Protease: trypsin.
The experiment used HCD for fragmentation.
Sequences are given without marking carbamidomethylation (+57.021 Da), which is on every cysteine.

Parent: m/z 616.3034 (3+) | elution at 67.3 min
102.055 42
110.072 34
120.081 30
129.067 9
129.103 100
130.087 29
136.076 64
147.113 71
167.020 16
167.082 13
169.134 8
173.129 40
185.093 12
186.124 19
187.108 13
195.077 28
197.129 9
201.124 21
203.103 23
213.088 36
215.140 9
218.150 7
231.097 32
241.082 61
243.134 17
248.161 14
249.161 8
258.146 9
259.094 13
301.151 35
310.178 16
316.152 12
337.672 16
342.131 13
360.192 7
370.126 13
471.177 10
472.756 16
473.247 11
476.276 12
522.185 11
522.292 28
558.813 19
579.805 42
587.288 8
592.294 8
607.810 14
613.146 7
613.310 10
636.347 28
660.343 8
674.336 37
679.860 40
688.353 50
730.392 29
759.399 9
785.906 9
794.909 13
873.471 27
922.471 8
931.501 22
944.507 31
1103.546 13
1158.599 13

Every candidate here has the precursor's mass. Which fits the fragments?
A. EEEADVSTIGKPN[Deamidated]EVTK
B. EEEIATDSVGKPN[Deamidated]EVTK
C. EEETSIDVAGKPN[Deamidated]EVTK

Answer: C
b and y ions that find a matching peak: 8 for A, 8 for B and 15 for C.

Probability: 99%
Peak annotations: 129.103 (y1-H2O+); 147.113 (y1+); 241.082 (b2-H2O+); 688.353 (y6+); 579.805 (y11++); 102.055 (a1+); 679.860 (y13++); 173.129 (internal SI-CO); 213.088 (internal PN[Deamidated]); 231.097 (a2+); 944.507 (y9+); 130.087 (y1-NH3+); 730.392 (y14++); 522.292 (y10++); 636.347 (y12++); 873.471 (y8+); 201.124 (internal SI); 186.124 (internal GK); 472.756 (y9++); 248.161 (y2+); 342.131 (internal PN[Deamidated]E); 794.909 (y15++); 1158.599 (y11+); 259.094 (b2+); 370.126 (b3-H2O+); 316.152 (internal SID); 476.276 (y4+); 185.093 (internal PN[Deamidated]-CO); 471.177 (b4-H2O+); 129.067 (internal AG); 785.906 (y15-H2O++)